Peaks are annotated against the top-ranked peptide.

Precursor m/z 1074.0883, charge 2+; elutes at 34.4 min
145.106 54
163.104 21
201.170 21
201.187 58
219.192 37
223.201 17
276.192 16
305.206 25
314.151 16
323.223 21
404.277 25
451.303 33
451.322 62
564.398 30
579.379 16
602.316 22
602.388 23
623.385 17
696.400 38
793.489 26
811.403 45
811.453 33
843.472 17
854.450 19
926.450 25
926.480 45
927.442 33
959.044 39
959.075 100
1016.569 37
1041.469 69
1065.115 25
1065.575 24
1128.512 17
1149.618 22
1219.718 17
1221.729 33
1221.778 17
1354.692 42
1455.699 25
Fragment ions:
m/z 451.322: y1
m/z 564.398: y2
m/z 793.489: y4
m/z 1221.729: y8
m/z 959.075: y14++
m/z 1016.569: y15++
m/z 811.453: b7
m/z 926.450: b8
m/z 1041.469: b9
m/z 1128.512: b10
m/z 1354.692: b12
m/z 1455.699: b13
m/z 602.388: y8-H2O++
m/z 1065.115: precursor-H2O++
m/z 1065.575: precursor-NH3++
m/z 305.206: tag ion
Peptide candidates:
1. DDLRLPTDDSLLTQIK(+304.21) - very strong, 99%
Theoretical neutral mass: 2146.1788 Da; Precursor mass error: -7.8 ppm; Cleavages seen: 10 of 15; From protein: Eukaryotic translation initiation factor 5A (IF5A, J7LMM2)

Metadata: This sample is of Arachis hypogaea origin. enzyme=trypsin. Data acquired on TripleTOF 5600.